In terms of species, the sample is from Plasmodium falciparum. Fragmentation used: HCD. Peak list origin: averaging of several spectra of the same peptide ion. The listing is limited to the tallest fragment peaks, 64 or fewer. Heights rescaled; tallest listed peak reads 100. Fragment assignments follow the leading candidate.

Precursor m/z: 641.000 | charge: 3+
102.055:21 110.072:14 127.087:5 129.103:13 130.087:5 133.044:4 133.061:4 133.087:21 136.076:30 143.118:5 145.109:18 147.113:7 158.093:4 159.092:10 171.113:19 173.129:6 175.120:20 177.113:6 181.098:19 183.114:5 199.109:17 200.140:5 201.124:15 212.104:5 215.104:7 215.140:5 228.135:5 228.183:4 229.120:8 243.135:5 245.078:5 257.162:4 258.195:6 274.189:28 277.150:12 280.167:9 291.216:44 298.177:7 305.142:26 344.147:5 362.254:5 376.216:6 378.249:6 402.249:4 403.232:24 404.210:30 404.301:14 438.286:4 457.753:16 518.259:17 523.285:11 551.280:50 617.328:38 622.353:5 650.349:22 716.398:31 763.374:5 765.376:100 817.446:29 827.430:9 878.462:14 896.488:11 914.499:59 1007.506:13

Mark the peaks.
175.120 → y_1 +R
274.189 → y_2 +V
403.232 → y_3 +E
518.259 → y_4 +D
617.328 → y_5 +V
716.398 → y_6 +V
817.446 → y_7 +T
914.499 → y_8 +P
457.753 → y_8++
305.142 → b_1 +(itraq4)-C(cam)
404.210 → b_2 +V
551.280 → b_3 +F
650.349 → b_4 +V
765.376 → b_5 +D
878.462 → b_6 +L
1007.506 → b_7 +E
158.093 → y_1-NH3
257.162 → y_2-NH3
896.488 → y_8-H2O
277.150 → a_1
376.216 → a_2
523.285 → a_3
622.353 → a_4
171.113 → int(PT-CO)
173.129 → int(TV-CO)
181.098 → int(PT-H2O)
183.114 → int(TV-H2O)
199.109 → int(PT)
201.124 → int(TV)
215.104 → int(VD)
215.140 → int(LE-CO)
229.120 → int(DL)
243.135 → int(LE)
245.078 → int(DE)
280.167 → int(PTV-H2O)
298.177 → int(PTV)
344.147 → int(VDE)
102.055 → imm E
133.044 → imm C(cam)
145.109 → tag ion

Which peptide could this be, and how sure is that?
(itraq4)-C(cam)VFVDLEPTVVDEVR (prob. 99%)

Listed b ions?
b1, b2, b3, b4, b5, b6 and b7.